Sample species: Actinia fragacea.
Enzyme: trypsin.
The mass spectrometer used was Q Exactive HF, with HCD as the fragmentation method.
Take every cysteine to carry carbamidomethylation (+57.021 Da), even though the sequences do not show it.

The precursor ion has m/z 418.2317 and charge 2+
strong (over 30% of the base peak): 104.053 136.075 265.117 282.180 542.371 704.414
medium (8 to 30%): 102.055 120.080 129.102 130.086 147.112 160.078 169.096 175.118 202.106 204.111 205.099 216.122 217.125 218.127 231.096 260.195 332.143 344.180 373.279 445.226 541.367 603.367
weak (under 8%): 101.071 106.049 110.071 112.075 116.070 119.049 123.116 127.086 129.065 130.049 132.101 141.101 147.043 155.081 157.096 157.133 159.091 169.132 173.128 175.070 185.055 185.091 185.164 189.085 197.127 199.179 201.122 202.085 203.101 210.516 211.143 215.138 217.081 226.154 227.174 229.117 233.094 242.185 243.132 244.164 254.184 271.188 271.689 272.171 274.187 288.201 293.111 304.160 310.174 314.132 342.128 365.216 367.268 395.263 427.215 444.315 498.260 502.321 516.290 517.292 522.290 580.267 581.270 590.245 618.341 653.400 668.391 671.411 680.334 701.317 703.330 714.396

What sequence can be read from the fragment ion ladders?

The precursor's neutral mass is 834.449 Da, given m/z 418.2317 and charge 2+.

y ladder from the C-terminus, baseline water + proton = 19.018:
y1 147.112: +128.094 = K
y2 260.195: +113.083 = L/I
y3 373.279: +113.084 = L/I
y4 502.321: +129.042 = E
y5 603.367: +101.046 = T
y6 704.414: +101.047 = T
What is left from the last y ion to MH+: 131.04 = M

The peptide comes out as MTTELLK, calculated mass 834.452 Da. The ladders do not distinguish L from I.

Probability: 99%
Peak annotations: 147.11 = y1, 260.20 = y2, 373.28 = y3, 502.32 = y4, 603.37 = y5, 704.41 = y6, 233.09 = b2, 129.10 = y1-H2O, 130.09 = y1-NH3, 242.19 = y2-H2O, 205.10 = a2, 314.13 = TTE-H2O internal, 332.14 = TTE internal, 344.18 = TEL internal, 445.23 = TTEL internal, 102.06 = immonium E, 104.05 = immonium M